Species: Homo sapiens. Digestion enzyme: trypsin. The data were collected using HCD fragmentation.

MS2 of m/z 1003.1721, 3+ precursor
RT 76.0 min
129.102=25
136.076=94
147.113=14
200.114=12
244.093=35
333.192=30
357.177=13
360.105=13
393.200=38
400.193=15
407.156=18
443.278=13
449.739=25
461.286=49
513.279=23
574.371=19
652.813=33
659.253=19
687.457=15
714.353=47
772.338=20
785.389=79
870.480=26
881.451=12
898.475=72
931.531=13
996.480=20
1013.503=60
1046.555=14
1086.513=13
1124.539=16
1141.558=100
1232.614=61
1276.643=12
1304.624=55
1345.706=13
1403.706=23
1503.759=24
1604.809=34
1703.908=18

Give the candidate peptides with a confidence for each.
[Carbamyl]-RAEISNAIDQYVTGTIGEDEDLIKWK
P(correct): 99%

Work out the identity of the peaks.
b10+ 1141.558, imm Y 136.076, b7+ 785.389, b8+ 898.475, y10+ 1232.614, b9+ 1013.503, b11+ 1304.624, y3+ 461.286, b6+ 714.353, b7++ 393.200, int DQ 244.093, y14+ 1604.809, b11++ 652.813, y2+ 333.192, a8+ 870.480, b8++ 449.739, y1-H2O+ 129.102, y13+ 1503.759, b12+ 1403.706, b4+ 513.279, b9-NH3+ 996.480, y4+ 574.371, int DQY 407.156, y15+ 1703.908, b10-NH3+ 1124.539, b3+ 400.193, y5+ 687.457, y8+ 1046.555, y1+ 147.113, int DED 360.105, y11+ 1345.706, y7+ 931.531, int IDQ 357.177, y3-H2O+ 443.278, b1+ 200.114, b8-NH3+ 881.451

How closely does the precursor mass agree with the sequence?
A theoretical m/z of 1003.1718 puts the error at +0.3 ppm.

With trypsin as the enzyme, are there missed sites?
Cleavage was missed after R1 and K24, for a total of 2.

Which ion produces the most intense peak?
The peak at m/z 1141.558 belongs to b10+, i.e. the first 10 residues (RAEISNAIDQ), charge 1+.